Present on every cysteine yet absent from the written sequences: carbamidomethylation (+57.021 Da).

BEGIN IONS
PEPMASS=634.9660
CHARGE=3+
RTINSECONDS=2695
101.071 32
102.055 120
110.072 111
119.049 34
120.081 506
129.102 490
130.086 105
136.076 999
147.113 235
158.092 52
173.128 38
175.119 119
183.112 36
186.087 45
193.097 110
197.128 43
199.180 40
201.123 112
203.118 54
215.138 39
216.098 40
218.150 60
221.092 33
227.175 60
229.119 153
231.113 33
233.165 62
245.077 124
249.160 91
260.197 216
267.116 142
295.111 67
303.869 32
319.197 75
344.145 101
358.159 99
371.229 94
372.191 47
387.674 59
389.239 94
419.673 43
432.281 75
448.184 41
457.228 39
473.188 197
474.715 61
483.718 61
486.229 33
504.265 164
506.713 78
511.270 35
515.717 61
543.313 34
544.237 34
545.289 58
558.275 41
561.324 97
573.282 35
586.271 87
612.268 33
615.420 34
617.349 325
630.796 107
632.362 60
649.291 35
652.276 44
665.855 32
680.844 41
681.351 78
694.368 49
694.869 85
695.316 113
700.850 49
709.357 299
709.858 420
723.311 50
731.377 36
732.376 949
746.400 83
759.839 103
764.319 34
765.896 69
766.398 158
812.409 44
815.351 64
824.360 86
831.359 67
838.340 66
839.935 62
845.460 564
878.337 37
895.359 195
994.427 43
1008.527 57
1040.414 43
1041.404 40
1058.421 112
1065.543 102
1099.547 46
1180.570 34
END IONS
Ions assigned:
- 147.113: y1
- 260.197: y2
- 389.239: y3
- 504.265: y4
- 617.349: y5
- 732.376: y6
- 845.460: y7
- 1008.527: y8
- 1065.543: y9
- 1180.570: y10
- 295.111: b2
- 652.276: b5
- 723.311: b6
- 838.340: b7
- 419.673: b7^2
- 895.359: b8
- 448.184: b8^2
- 1058.421: b9
- 129.102: y1-H2O
- 130.086: y1-NH3
- 371.229: y3-H2O
- 231.113: b2-CH4SO
- 831.359: b8-CH4SO
- 878.337: b8-NH3
- 994.427: b9-CH4SO
- 1040.414: b9-H2O
- 1041.404: b9-NH3
- 267.116: a2
- 695.316: a6
- 158.092: NA-CO internal
- 186.087: NA internal
- 193.097: GY-CO internal
- 201.123: ID-CO internal
- 221.092: GY internal
- 229.119: ID internal
- 245.077: DE internal
- 344.145: DLD internal
- 358.159: LDE internal
- 457.228: IDLD internal
- 473.188: DLDE internal
- 102.055: imm(E)
- 120.081: imm(F)
- 136.076: imm(Y)
Likeliest peptide: M(ox)FDKNADGYIDLDELK
Est. probability: 99%
Close rivals: none
Calculated mass: 1901.8717 Da | Error: +2.3 ppm | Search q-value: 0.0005 | Source protein: Troponin C, slow skeletal and cardiac muscles (TNNC1, P63316) | Protein positions: 103-118 | Taxon: Homo sapiens | Measured neutral mass: 1901.876 Da | Residues whose order the peaks leave open: M1-F2, D3-N5

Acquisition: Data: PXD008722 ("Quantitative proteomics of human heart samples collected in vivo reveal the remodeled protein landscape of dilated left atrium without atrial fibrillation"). This sample is of Homo sapiens origin. Recorded for this sample: material: right atrium biopsy; clinical group: mitral valve regurgitation; fraction: 7. Proteins were proteolysed with trypsin. The instrument in this experiment was Q Exactive; ions were fragmented by HCD.